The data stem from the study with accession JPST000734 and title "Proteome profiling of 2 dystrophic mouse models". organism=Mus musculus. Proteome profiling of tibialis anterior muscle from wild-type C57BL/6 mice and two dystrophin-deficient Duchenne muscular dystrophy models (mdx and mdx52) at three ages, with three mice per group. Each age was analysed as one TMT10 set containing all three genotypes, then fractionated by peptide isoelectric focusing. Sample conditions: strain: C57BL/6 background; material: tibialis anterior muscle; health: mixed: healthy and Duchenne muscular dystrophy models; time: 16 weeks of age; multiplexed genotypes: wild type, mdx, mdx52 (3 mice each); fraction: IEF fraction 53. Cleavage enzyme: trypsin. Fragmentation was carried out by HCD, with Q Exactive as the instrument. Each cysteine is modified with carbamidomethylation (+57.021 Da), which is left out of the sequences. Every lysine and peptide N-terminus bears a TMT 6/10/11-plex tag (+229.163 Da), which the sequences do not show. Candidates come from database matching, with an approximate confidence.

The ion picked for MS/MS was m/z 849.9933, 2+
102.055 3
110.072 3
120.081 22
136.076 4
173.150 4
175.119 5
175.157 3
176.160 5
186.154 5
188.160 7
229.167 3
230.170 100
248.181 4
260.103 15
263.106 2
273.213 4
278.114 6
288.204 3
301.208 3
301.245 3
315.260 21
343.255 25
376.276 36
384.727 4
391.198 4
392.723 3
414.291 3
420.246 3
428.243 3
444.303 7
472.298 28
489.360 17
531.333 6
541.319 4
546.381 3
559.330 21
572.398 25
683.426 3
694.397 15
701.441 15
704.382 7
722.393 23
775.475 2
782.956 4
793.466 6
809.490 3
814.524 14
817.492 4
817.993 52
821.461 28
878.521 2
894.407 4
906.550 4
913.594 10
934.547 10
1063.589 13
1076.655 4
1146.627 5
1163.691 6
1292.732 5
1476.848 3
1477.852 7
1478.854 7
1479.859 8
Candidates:
1) IESYVIEM[+15.9949]LK (firm)
Modifications: oxidation on M8
Molecular formula: C72[13C]8H133N13[15N]2O22S
Calculated monoisotopic mass: 1697.9679 Da
Explained intensity: 76%
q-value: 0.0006
From protein: Titin (Ttn, A2ASS6)
Position in protein: 15804-15813
Protein's organism: Mus musculus
Observed mass: 1697.972 Da
Annotated peaks: 102.06: immonium E | 136.08: immonium Y | 230.17: whole tag | 315.26: a1+ | 343.26: b1+ | 376.28: y1+ | 444.30: a2+ | 472.30: b2+ | 489.36: y2+ | 531.33: a3+ | 541.32: b3-H2O+ | 559.33: b3+ | 572.40: y3-CH4SO+ | 694.40: a4+ | 701.44: y4-CH4SO+ | 704.38: b4-H2O+ | 722.39: b4+ | 793.47: a5+ | 814.52: y5-CH4SO+ | 817.99: p-CH4SO++ | 821.46: b5+ | 878.52: y5+ | 906.55: a6+ | 913.59: y6-CH4SO+ | 934.55: b6+ | 1063.59: b7+ | 1076.66: y7-CH4SO+ | 1146.63: b8-CH4SO+ | 1163.69: y8-CH4SO+ | 1292.73: y9-CH4SO+